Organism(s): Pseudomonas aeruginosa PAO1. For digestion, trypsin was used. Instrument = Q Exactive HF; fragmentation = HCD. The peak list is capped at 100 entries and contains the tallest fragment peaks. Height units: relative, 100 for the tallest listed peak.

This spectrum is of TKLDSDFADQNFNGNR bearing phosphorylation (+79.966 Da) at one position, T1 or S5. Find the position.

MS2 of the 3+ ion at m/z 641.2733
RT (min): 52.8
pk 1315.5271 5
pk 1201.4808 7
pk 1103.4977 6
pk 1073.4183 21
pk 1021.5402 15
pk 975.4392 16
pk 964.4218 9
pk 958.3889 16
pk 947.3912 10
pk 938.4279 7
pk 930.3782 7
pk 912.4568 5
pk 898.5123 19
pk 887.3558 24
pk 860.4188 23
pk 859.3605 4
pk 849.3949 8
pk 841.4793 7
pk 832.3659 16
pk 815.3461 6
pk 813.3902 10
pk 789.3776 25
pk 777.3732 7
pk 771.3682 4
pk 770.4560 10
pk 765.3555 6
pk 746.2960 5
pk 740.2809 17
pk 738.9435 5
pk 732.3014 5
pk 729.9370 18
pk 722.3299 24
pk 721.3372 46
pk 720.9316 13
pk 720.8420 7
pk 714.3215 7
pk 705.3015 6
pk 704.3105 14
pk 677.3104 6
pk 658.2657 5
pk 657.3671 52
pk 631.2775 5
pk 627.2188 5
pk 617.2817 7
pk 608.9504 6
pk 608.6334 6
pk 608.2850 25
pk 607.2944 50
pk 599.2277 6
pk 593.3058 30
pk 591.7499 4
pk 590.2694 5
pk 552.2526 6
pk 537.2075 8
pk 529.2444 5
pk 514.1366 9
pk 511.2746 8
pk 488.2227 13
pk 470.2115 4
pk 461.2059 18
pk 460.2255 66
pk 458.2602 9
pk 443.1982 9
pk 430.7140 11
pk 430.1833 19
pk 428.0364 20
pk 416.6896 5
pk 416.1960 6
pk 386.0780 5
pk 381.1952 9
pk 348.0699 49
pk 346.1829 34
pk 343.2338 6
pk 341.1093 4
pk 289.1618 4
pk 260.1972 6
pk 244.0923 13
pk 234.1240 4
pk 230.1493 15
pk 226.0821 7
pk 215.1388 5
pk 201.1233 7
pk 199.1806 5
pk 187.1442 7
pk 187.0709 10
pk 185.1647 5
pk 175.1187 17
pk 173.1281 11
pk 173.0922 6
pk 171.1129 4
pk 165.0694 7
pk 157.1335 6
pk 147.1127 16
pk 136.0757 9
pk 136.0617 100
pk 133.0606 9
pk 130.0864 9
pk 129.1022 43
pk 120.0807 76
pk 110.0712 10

S5 is the site: TKLDS[+79.9663]DFADQNFNGNR. b2+ at 230.1493, b3+ at 343.2338 and b4+ at 458.2602: consistent with S5, not with T1.

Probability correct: 98%
What each peak is: F immonium = 120.0807 | y1+ = 175.1187 | int(AD) = 187.0709 | b2+ = 230.1493 | int(DQ) = 244.0923 | y2+ = 289.1618 | b3+ = 343.2338 | y3+ = 346.1829 | y7-NH3++ = 416.6896 | b8-H3PO4++ = 430.7140 | y4-NH3+ = 443.1982 | b4+ = 458.2602 | y4+ = 460.2255 | b9-H3PO4++ = 488.2227 | b9++ = 537.2075 | b10-H3PO4++ = 552.2526 | y5-NH3+ = 590.2694 | y5+ = 607.2944 | b11++ = 658.2657 | y6-NH3+ = 704.3105 | y6+ = 721.3372 | b6+ = 740.2809 | b7-H3PO4+ = 789.3776 | y7-NH3+ = 832.3659 | y7+ = 849.3949 | a7+ = 859.3605 | b8-H3PO4+ = 860.4188 | b7+ = 887.3558 | y8-NH3+ = 947.3912 | b8+ = 958.3889 | y8+ = 964.4218 | b9-H3PO4+ = 975.4392 | b9+ = 1073.4183 | b10-H3PO4+ = 1103.4977 | b10+ = 1201.4808 | b11+ = 1315.5271